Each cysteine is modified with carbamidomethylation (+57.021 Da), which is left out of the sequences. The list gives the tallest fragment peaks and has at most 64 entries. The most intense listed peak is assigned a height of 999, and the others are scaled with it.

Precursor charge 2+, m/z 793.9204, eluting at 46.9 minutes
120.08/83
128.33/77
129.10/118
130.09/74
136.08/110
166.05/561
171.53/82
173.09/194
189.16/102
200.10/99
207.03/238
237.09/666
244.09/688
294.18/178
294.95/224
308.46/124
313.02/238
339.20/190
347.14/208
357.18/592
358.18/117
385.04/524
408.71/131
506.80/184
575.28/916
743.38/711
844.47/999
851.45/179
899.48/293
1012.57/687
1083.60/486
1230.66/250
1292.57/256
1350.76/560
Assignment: NELFALRPAPIQAM[+15.9949]
Reliability: almost certain, 99%
Mods: oxidation on M14 | Calculated mass: 1585.8286 Da | Backbone bonds with an ion: 9 of 13 | Source protein: UDP-N-acetylglucosamine--peptide N-acetylglucosaminyltransferase 110 kDa subunit (OGT, O15294) | Location: 648-661 | Organism: Homo sapiens | Order taken from the database: N1-E2, P8-A9, P10-Q12
Ions assigned: b7 = 844.47, b5 = 575.28, y7 = 743.38, b2 = 244.09, b9 = 1012.57, y2 = 237.09, b3 = 357.18, y1 = 166.05, b12 = 1350.76, y10 = 1083.60, y8 = 899.48, y3-H2O = 347.14, y2-CH4SO = 173.09, PIQ internal = 339.20, QA internal = 200.10, imm(F) = 120.08

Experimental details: Sample source (organism): Homo sapiens. Tandem mass spectra were obtained by HCD.